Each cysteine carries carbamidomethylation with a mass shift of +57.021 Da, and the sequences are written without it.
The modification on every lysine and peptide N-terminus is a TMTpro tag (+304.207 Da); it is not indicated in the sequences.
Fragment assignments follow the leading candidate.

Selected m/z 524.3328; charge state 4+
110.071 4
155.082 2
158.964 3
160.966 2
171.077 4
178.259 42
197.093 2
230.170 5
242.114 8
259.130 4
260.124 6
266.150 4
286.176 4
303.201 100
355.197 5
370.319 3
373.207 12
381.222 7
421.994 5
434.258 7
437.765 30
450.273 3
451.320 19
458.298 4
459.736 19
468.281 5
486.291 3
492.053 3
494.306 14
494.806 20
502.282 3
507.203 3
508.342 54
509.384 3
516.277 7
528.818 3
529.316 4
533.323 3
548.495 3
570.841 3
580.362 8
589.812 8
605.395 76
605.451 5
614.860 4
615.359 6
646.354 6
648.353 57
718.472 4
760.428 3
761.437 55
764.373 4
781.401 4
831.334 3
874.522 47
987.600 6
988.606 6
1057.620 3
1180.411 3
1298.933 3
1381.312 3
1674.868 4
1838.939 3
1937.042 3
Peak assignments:
y1 451.320
b1 434.258
b2 533.323
b4 761.437
b5 874.522
b6 987.600
H immonium 110.071
b6 isotope 988.606
Putative peptide: EVVEILSHKK
Reliability: 99%
PTMs: only the fixed ones
Molecular formula: C77[13C]21H167N17[15N]6O25
Calculated monoisotopic mass: 2093.3030 Da
Precursor mass error: -0.4 ppm
Backbone bonds with an ion: 6 of 9
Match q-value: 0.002
Protein: Delphilin (Grid2ip, Q0QWG9)
Protein positions: 882-891
Organism: Mus musculus

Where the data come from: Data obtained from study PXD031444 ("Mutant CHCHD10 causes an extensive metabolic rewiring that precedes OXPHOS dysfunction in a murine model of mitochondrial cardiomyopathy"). Sample origin: Mus musculus. Peptides were produced with trypsin as the protease. Mass spectrometer: Orbitrap Fusion Lumos. Fragmentation method: HCD.